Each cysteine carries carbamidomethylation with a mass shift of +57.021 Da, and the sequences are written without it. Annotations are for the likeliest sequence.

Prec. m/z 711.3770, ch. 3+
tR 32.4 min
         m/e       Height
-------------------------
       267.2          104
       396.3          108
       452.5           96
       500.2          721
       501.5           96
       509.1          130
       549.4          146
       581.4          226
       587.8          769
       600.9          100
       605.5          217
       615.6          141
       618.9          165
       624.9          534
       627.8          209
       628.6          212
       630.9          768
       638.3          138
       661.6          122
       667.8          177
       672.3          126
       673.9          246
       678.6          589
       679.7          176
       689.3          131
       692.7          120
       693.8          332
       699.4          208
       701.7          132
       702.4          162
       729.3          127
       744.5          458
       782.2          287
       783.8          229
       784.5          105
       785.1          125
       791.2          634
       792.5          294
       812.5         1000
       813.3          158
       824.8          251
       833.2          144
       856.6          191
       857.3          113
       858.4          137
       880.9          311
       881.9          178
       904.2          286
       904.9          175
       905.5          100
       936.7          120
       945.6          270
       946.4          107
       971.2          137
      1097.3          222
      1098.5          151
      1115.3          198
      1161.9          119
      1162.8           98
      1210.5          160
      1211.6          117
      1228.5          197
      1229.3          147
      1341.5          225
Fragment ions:
500.2,y4
791.2,y6 +YK
396.3,y6^2+
904.2,y7 +I
581.4,y10^2+ +GSI
638.3,y11^2+ +I
702.4,y12^2+ +E
783.8,y13^2+ +Y
812.5,y14^2+ +G
880.9,y15^2+ +H
587.8,y15^3+
945.6,y16^2+ +E
630.9,y16^3+
509.1,b4
729.3,b6 +GY
858.4,b7 +E
971.2,b8 +I
1115.3,b10 +GS
1228.5,b11 +I
1341.5,b12 +I
1097.3,b10-18
1098.5,b10-18 iso1
1229.3,b11 iso1
Candidates, best first: {"LEEHGYEIGSIIYKPERV": "99%"}
Modified residues: none
Molecular formula: C97H150N24O30
Matched intensity: 49%
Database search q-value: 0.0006
Taxon: Trichococcus patagoniensis
Observed mass: 2131.109 Da
Residues the ladder does not order: L1-E2, G9-S10, Y13-K14, P15-V18

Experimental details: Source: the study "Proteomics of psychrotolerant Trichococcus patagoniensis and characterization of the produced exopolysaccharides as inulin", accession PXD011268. The origin of the sample is Trichococcus patagoniensis. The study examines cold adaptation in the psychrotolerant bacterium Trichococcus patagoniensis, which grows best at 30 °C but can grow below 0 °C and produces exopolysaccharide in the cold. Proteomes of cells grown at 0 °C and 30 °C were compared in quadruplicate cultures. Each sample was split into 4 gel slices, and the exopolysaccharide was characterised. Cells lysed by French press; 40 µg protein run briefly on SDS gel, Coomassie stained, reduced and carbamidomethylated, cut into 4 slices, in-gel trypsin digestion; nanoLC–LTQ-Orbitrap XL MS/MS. Conditions of this sample: strain: DSM 18806T; material: cells; treatment: growth at 0 °C; extract: French press lysate, in-gel tryptic digest; fraction: gel slice d. For digestion, trypsin was used. Peptide fragmentation: CID. Expect fragment mass errors of up to 0.5 m/z.